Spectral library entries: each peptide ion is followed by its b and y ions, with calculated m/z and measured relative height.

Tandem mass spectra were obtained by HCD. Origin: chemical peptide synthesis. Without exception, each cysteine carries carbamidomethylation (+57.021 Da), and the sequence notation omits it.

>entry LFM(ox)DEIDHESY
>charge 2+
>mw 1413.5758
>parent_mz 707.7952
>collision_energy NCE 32
       Ion m/z  intensity [%]          label
       182.081             71           y(1)
       261.160             98           b(2)
       269.113             41           y(2)
       408.195             25           b(3)
       509.221              7         b(8)^2
       523.222             18           b(4)
       535.215             85           y(4)
       573.742              7         b(9)^2
       577.719             14         y(9)^2
       650.242             84           y(5)
       651.253             36        y(10)^2
       652.265             19           b(5)
       763.326             47           y(6)
       880.376              8           b(7)
       892.368             39           y(7)
      1007.395            100           y(8)
      1017.435              9           b(8)
      1154.431             75           y(9)
      1301.499             15          y(10)

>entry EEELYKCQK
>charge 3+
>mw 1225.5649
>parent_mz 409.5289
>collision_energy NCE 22
       Ion m/z  intensity [%]          label
       147.113              5           y(1)
       259.092              1           b(2)
       282.152             29         y(4)^2
       363.684            100         y(5)^2
       420.226             92         y(6)^2
       435.202             12           y(3)
       484.747             81         y(7)^2
       549.268             16         y(8)^2
       563.297              8           y(4)
       726.360              5           y(5)

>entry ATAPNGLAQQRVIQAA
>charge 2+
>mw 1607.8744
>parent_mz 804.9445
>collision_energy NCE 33
       Ion m/z  intensity [%]          label
       161.092              8           y(2)
       173.092              9           b(2)
       244.129              3           b(3)
       289.151             15           y(3)
       341.182              2           b(4)
       402.235              5           y(4)
       512.246              2           b(6)
       554.797              3        b(11)^2
       604.331              5        b(12)^2
       657.404             17           y(6)
       683.383             41        y(13)^2
       718.902              5        y(14)^2
       760.421              2        b(15)^2
       769.426              2        y(15)^2
       785.463             25           y(7)
       913.521             45           y(8)
       984.559            100           y(9)
      1097.643             20          y(10)
      1154.664             42          y(11)
      1207.654              7          b(12)
      1268.707             29          y(12)
      1320.738             14          b(13)
      1365.760             47          y(13)
      1436.797              6          y(14)

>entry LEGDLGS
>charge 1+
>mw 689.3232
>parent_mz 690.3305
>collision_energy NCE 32
       Ion m/z  intensity [%]          label
       163.071              9           y(2)
       243.134             63           b(2)
       276.155             12           y(3)
       300.155             17           b(3)
       415.182            100           b(4)
       528.266             11           b(5)
       585.288             10           b(6)

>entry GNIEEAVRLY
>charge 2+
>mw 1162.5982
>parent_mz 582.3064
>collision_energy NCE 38
       Ion m/z  intensity [%]          label
       172.072             70           b(2)
       182.081             14           y(1)
       285.156             11           b(3)
       295.165              5           y(2)
       414.198              1           b(4)
       451.266             26           y(3)
       550.335             24           y(4)
       621.372             56           y(5)
       750.414             96           y(6)
       869.448              7           b(8)
       879.457            100           y(7)
       982.532              1           b(9)
       992.541             17           y(8)

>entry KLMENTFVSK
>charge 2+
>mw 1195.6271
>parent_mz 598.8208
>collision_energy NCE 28
       Ion m/z  intensity [%]          label
       147.113             27           y(1)
       234.145             53           y(2)
       242.186             12           b(2)
       333.213              9           y(3)
       359.184              4         b(6)^2
       373.227              5           b(3)
       534.773              5         y(9)^2
       695.372             14           y(6)
       717.360              9           b(6)
       824.415             26           y(7)
       864.428             19           b(7)
       955.455            100           y(8)
       963.497             32           b(8)
      1050.529             19           b(9)
      1068.539             83           y(9)

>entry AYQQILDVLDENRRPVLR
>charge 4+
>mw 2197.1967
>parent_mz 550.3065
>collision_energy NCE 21
       Ion m/z  intensity [%]          label
       235.108             15           b(2)
       363.166              5           b(3)
       456.269              2        y(11)^3
       491.225              2           b(4)
       494.611              3        y(12)^3
       532.306             12        y(13)^3
       570.000             13        y(14)^3
       604.309              1           b(5)
       612.687             43        y(15)^3
       655.373            100        y(16)^3
       709.727              6        y(17)^3

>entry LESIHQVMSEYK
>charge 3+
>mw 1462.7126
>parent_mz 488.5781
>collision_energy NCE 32
       Ion m/z  intensity [%]          label
       147.113             30           y(1)
       243.134             28           b(2)
       310.176             70           y(2)
       354.687              3         b(6)^2
       439.219              9           y(3)
       511.242            100         y(8)^2
       526.251             24           y(4)
       567.784              9         y(9)^2
       580.309              3           b(5)
       611.300             36        y(10)^2
       657.291             32           y(5)
       675.822             31        y(11)^2
       708.367              4           b(6)
       756.360             34           y(6)
       884.418             40           y(7)
      1021.477             24           y(8)
      1134.561              1           y(9)